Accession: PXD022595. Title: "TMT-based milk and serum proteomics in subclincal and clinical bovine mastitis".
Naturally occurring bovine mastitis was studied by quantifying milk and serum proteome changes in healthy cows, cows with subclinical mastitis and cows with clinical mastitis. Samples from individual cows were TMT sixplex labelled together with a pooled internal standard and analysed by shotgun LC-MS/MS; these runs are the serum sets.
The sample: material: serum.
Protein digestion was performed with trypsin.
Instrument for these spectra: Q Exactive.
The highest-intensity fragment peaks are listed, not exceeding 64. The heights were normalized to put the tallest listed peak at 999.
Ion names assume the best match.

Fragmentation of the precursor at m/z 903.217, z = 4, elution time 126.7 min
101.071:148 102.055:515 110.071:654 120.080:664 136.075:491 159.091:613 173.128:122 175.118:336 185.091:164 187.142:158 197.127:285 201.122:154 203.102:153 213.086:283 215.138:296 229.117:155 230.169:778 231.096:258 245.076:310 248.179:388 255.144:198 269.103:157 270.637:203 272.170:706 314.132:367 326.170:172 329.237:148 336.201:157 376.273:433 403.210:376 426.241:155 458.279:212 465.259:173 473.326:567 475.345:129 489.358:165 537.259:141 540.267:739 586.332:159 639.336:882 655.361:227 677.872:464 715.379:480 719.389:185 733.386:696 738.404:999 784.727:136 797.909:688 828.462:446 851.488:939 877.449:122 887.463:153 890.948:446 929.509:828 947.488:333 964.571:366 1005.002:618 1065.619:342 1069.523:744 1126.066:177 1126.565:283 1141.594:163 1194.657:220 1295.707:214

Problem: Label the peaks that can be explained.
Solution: 175.12 = y1; 272.17 = y2; 403.21 = y3; 540.27 = y4; 270.64 = y4^2+; 639.34 = y5; 738.40 = y6; 851.49 = y7; 964.57 = y8; 1065.62 = y9; 1194.66 = y10; 1295.71 = y11; 329.24 = b1; 458.28 = b2; 586.33 = b3; 715.38 = b4; 828.46 = b5; 929.51 = b6; 1141.59 = b8; 255.14 = y2-NH3; 185.09 = internal PD-CO; 187.14 = internal LT-CO; 197.13 = internal LT-H2O; 201.12 = internal LD-CO; 203.10 = internal TE-CO; 213.09 = internal PD; 215.14 = internal LT; 229.12 = internal LD; 231.10 = internal TE; 245.08 = internal DE; 269.10 = internal HM; 314.13 = internal TPD; 336.20 = internal VVH; 101.07 = immonium Q; 102.06 = immonium E; 110.07 = immonium H; 159.09 = immonium W; 230.17 = tag ion

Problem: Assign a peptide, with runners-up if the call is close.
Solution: (tmt)-VEQELTPDM(ox)LQEWLDELTETLLVVHMPR
Est. probability: 95%

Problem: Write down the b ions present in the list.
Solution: b1, b2, b3, b4, b5, b6 and b8.

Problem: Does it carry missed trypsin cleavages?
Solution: Missed cleavages: none.